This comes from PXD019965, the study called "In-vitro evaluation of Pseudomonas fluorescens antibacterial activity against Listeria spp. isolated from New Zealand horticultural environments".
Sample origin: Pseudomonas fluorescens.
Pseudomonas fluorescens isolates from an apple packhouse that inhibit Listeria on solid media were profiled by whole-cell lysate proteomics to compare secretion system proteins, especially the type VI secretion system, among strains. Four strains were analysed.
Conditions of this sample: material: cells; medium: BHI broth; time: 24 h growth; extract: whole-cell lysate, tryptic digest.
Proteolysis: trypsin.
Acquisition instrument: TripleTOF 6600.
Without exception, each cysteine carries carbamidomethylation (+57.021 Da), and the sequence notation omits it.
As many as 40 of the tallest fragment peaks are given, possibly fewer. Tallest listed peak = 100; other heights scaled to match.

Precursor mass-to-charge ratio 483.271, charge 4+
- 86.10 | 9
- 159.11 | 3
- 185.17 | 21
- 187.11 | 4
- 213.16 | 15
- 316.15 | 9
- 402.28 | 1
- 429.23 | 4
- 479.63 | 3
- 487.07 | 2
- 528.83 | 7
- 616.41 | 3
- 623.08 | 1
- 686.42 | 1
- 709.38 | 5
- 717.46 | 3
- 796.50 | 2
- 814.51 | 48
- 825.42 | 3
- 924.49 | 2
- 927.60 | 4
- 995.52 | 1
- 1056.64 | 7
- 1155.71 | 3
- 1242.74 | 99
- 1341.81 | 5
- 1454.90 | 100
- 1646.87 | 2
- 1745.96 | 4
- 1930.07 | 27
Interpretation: IAVSAIRNPADLPWAAHK
Estimated confidence: 0.60
Competing matches: n/a
Observed mass: 1929.055 Da
Annotated peaks: imm L/I at 86.10 | y6 at 709.38 | y15 at 1646.87 | y16 at 1745.96 | prec at 1930.07